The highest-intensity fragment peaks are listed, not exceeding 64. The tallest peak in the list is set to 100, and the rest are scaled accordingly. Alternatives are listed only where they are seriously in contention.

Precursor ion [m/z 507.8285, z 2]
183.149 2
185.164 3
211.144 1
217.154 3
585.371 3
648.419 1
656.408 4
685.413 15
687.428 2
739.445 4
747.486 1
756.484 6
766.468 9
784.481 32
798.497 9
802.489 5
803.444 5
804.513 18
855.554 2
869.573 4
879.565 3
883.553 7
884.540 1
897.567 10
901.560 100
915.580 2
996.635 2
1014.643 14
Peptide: IPGVRFKVV, almost certain
Mods: none; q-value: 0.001; Species: Homo sapiens; Order taken from the database: R5-K7
Fragment annotation: 183.149 is a2; 211.144 is b2; 217.154 is y2; 648.419 is y5; 685.413 is PGVRFK internal; 747.486 is y6; 798.497 is b7; 804.513 is y7; 869.573 is a8; 884.540 is y8-NH3; 897.567 is b8; 901.560 is y8; 1014.643 is precursor

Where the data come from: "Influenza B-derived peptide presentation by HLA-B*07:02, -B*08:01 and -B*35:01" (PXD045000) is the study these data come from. The sample derives from Homo sapiens. Which protease was used? None; the peptides were measured undigested. Data were collected on Q Exactive.